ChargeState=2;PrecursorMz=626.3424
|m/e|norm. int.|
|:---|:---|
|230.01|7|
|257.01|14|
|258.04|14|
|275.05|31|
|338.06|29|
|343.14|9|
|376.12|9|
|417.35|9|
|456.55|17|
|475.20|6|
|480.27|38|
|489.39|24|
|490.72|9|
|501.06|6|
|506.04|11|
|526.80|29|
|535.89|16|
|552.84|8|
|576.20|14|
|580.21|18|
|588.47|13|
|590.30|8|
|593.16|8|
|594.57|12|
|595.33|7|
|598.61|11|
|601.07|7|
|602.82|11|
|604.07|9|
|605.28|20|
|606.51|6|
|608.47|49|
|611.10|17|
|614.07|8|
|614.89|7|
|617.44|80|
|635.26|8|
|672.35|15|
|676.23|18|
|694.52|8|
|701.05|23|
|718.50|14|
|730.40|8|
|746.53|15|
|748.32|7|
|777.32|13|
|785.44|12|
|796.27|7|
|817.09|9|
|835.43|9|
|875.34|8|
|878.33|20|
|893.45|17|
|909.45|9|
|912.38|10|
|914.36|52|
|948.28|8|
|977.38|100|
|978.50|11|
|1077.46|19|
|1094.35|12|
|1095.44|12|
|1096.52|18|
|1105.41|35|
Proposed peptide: (tmt)-FEELSLER, probability 90%
Modified residues: a TMT 6/10/11-plex tag on the N-terminus | Elemental formula: C53[13C]4H91N12[15N]O18 | Precursor error: -0.6 ppm | Explained intensity: 8% | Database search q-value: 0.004 | Species: Mus musculus | Neutral mass: 1250.670 Da
Annotated peaks:
- 417.35: y3
- 746.53: y6
- 875.34: y7
- 635.26: b3
- 748.32: b4
- 835.43: b5
- 1077.46: b7
- 730.40: b4-H2O

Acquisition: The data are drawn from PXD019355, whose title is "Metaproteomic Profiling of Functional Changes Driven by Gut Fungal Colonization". This sample is of Mus musculus origin. Experimental condition: material: jejunal tissue. Cleavage enzyme: trypsin. Instrument and fragmentation method: Orbitrap Fusion Lumos, CID. Fragment tolerance: 0.5 m/z.